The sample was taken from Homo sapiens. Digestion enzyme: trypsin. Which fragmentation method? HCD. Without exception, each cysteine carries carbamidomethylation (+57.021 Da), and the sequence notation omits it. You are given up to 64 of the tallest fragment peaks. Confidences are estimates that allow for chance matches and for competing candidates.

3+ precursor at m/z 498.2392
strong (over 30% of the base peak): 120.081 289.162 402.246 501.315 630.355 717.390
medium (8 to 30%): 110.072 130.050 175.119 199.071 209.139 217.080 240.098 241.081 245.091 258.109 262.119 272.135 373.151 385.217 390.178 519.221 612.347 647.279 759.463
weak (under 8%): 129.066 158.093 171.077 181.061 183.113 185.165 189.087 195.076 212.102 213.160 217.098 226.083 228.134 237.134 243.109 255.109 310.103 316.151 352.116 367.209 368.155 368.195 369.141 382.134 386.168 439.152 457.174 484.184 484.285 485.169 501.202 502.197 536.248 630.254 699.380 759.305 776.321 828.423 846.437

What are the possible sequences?
  FNQEQESEVLNR: 99%

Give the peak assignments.
  175.119 y1+
  289.162 y2+
  402.246 y3+
  501.315 y4+
  630.355 y5+
  717.390 y6+
  846.437 y7+
  262.119 b2+
  390.178 b3+
  519.221 b4+
  647.279 b5+
  776.321 b6+
  158.093 y1-NH3+
  272.135 y2-NH3+
  385.217 y3-NH3+
  484.285 y4-NH3+
  612.347 y5-H2O+
  699.380 y6-H2O+
  828.423 y7-H2O+
  245.091 b2-NH3+
  373.151 b3-NH3+
  502.197 b4-NH3+
  630.254 b5-NH3+
  185.165 internal VL-CO
  189.087 internal ES-CO
  199.071 internal ES-H2O
  213.160 internal VL
  217.080 internal ES
  228.134 internal LN
  240.098 internal QE-H2O
  243.109 internal NQ
  258.109 internal QE
  316.151 internal SEV
  368.155 internal QEQ-H2O
  386.168 internal QEQ
  120.081 immonium F

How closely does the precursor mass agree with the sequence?
By calculation the m/z is 498.2391, which means an error of +0.3 ppm.

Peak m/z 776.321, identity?
Peak at m/z 776.321, assigned b6+: the first 6 residues (FNQEQE), charge 1+.

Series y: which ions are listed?
y1, y2, y3, y4, y5, y6 and y7.

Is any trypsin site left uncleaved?
No missed sites.